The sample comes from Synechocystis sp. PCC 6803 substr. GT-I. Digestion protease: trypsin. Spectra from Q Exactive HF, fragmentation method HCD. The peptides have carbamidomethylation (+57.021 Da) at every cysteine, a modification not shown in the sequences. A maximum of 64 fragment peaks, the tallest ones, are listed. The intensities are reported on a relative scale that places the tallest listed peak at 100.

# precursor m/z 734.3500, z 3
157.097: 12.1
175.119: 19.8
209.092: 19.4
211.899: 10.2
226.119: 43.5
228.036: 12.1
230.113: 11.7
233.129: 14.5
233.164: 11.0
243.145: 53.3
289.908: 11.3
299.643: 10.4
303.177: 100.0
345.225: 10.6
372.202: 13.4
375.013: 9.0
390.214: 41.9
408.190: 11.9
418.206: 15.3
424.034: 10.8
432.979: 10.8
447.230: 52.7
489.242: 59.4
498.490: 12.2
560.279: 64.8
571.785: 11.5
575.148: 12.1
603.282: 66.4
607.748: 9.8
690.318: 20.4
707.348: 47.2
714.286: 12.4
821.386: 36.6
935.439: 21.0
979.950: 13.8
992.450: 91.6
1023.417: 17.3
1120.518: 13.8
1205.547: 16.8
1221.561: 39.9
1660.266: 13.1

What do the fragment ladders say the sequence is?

The precursor ion at m/z 734.3500 carries charge 3+, so its neutral mass is 2200.028 Da.

Starting from water plus a proton (19.018), the y series reads from the C-terminus:
y1 175.119: +156.101 = R
y2 303.177: +128.058 = Q
y3 418.206: +115.029 = D
y4 489.242: +71.036 = A
y5 560.279: +71.037 = A
y6 707.348: +147.069 = F
y7 821.386: +114.038 = N
y8 935.439: +114.053 = N
y9 992.450: +57.011 = G
y10 1120.518: +128.068 = Q
y11 1221.561: +101.043 = T
Between the last y ion and the whole peptide (MH+): 979.47 = a stretch that the mass alone does not identify

b series from the N-terminal end, starting value H+ (1.007):
b2 243.145: +242.138 = possibly E + L/I, or K + N (order not shown)
b3 390.214: +147.069 = F

The complement of y 1221.561 lies 590.27 from b 390.214: a stretch that the mass alone does not identify

Sequence with mass gaps: <gap 242.138>F<gap 590.27>TQGNNFAADQR.

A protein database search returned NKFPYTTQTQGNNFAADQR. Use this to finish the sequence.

Gap 242.138 -> NK (242.138)
Gap 590.27 -> PYTTQ (590.270)
The whole peptide comes to 2200.030 Da, against 2200.028 measured.

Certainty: 0.99
Peak labels:
* 175.119 = y_1
* 303.177 = y_2
* 418.206 = y_3
* 489.242 = y_4
* 560.279 = y_5
* 707.348 = y_6
* 821.386 = y_7
* 935.439 = y_8
* 992.450 = y_9
* 1120.518 = y_10
* 1221.561 = y_11
* 979.950 = y_17++
* 243.145 = b_2
* 390.214 = b_3
* 690.318 = y_6-NH3
* 226.119 = b_2-NH3
* 372.202 = b_3-H2O
* 230.113 = internal TQ
* 408.190 = internal FPY